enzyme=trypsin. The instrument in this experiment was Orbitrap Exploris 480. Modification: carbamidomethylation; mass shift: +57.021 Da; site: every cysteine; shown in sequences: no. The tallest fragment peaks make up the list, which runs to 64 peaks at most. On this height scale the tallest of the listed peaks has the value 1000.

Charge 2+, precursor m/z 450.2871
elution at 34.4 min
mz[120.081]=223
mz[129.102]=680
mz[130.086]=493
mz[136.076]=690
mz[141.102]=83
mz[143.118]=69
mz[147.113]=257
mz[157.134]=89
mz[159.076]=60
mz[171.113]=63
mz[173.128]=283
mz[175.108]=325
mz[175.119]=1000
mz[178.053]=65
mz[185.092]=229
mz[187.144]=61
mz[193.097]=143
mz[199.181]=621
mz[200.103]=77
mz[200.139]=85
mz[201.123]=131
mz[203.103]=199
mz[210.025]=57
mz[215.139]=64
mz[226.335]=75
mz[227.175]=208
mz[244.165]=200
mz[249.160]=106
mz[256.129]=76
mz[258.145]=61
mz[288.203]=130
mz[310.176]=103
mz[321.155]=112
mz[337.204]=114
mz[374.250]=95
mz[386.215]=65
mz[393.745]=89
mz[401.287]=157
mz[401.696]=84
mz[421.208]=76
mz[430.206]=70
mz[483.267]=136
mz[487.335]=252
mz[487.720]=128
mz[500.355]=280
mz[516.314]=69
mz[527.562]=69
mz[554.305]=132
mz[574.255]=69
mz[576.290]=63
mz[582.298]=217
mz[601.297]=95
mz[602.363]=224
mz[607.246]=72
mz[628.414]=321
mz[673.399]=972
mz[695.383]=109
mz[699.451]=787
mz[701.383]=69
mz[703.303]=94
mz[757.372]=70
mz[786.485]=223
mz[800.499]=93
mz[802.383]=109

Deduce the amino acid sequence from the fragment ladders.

With m/z 450.2871 and charge 2+, the precursor has a neutral mass of 898.560 Da.

From a start of water plus a proton (19.018), the y ions read from the C-terminal end:
y1 175.119: +156.101 = R
y3 374.250: +199.131 = a gap, perhaps A + K
y4 487.335: +113.085 = L/I
y5 602.363: +115.028 = D
y6 673.399: +71.036 = A
y7 786.485: +113.086 = L/I
Subtracting the last y ion from MH+: 113.08 = L/I

Putting the steps together: LLADL<199.131>R. This is not a full sequence. L = Leu or Ile.

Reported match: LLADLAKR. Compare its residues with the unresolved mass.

199.131: AK, 199.132 by calculation
Total: 898.560 Da calculated, 898.560 Da from the precursor.

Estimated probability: 0.99
Matched peaks: [(175.12, "y1"), (673.40, "y6"), (199.18, "a2"), (487.34, "y4"), (602.36, "y5"), (786.49, "y7"), (227.18, "b2"), (337.20, "y6^2"), (374.25, "y3"), (393.75, "y7^2")]
Likely co-fragmented peptide: TTAQVLIR, charge 2, m/z 451.28; its peaks: b2 203.10, y2 288.20, y3 401.29, y4 500.36, y5 628.41, y6 699.45, y7 800.50